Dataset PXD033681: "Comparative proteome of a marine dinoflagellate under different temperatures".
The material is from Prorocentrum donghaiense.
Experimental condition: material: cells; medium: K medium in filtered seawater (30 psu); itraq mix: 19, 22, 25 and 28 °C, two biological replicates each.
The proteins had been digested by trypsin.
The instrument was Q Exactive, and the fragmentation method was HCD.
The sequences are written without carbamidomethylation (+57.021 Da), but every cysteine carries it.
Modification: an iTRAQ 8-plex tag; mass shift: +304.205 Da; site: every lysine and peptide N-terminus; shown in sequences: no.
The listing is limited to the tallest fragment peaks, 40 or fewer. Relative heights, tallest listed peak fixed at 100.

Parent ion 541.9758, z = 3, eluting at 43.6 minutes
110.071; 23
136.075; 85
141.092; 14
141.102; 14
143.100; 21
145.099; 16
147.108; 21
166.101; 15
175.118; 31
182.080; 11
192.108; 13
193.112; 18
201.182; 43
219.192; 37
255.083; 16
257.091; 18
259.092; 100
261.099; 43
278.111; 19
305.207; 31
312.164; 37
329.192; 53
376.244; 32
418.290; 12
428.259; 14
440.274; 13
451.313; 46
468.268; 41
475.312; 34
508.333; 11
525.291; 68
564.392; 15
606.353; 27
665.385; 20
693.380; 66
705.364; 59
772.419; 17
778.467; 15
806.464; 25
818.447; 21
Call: YGPAIIYNVPGR
How sure: confident, 99%
Mods: only the fixed ones
Observed mass: 1622.906 Da
Order taken from the database: P3-A4, Y7-N8, P10-G11
Assigned peaks: 175.118 [y1]; 329.192 [y3]; 428.259 [y4]; 705.364 [y6]; 818.447 [y7]; 468.268 [b1]; 525.291 [b2]; 693.380 [b4]; 806.464 [b5]; 312.164 [y3-NH3]; 440.274 [a1]; 665.385 [a4]; 778.467 [a5]; 278.111 [internal-YN]; 136.075 [Y immonium]